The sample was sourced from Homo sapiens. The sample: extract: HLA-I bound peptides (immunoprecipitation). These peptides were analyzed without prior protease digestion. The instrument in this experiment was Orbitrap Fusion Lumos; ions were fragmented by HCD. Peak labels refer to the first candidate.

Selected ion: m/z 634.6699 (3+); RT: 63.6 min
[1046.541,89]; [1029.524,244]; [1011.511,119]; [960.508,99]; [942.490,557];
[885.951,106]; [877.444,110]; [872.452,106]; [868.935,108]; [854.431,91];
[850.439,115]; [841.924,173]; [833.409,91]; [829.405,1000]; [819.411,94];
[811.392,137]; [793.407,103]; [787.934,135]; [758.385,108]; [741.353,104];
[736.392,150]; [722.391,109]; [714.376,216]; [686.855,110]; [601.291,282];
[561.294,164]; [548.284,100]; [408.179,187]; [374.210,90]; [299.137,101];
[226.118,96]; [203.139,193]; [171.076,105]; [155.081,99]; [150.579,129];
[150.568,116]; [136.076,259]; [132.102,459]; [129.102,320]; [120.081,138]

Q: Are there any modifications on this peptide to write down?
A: No, nothing to report.

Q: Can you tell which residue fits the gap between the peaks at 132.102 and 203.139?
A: Difference 71.037, in line with alanine (A) (residue mass 71.037).

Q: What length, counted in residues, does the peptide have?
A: Its length is 18 residues.

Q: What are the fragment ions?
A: y1 (132.102), y2 (203.139), b5 (601.291), b12++ (686.855), b6 (714.376), b13++ (736.392), b14++ (793.407), b7-H2O (811.392), b7 (829.405), b16-NH3++ (841.924), b16++ (850.439), b17-NH3++ (877.444), b17++ (885.951), b8 (942.490), y10 (960.508), b9-H2O (1011.511), b9 (1029.524)

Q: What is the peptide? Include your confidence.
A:
1) ERSLDLDISKTNVNGGAI (99%)